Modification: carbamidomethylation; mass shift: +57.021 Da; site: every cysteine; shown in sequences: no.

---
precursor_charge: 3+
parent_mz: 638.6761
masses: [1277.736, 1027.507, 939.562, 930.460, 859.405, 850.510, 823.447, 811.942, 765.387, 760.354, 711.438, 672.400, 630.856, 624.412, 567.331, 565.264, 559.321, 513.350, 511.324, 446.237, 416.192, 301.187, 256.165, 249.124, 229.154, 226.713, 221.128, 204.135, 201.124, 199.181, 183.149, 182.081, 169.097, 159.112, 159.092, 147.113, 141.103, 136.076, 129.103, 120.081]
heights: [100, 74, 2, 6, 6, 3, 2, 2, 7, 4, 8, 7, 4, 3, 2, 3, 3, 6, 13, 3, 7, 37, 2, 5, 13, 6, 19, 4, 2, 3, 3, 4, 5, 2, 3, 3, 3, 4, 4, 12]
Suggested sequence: VS[-18.0106]TTVETFQDLSLPIPGK - long shot; alternatively VSTTVET[-18.0106]FQDLSLPIPGK - long shot; alternatively VST[-18.0106]TVETFQDLSLPIPGK - long shot; alternatively VSTT[-18.0106]VETFQDLSLPIPGK - long shot
Same sequence; the site is what is uncertain.
Annotated peaks, taking the likeliest candidate:
120.08	imm. F
129.10	y1-H2O
141.10	a2
147.11	y1
169.10	b2
204.14	y2
256.17	y5 2+
301.19	y3
511.32	y5
624.41	y6
711.44	y7

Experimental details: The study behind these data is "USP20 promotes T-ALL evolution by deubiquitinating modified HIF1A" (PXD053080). The sample was sourced from Homo sapiens. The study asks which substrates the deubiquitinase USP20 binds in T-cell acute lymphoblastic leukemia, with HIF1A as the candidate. Conditions of this sample: material: cell lysate immunoprecipitate; genotype: USP20-Flag overexpression; treatment: anti-Flag (USP20-Flag) pull-down. Digested with trypsin. Instrument | Orbitrap Exploris 480. Charge deconvolution was applied to those fragments whose charge was readable.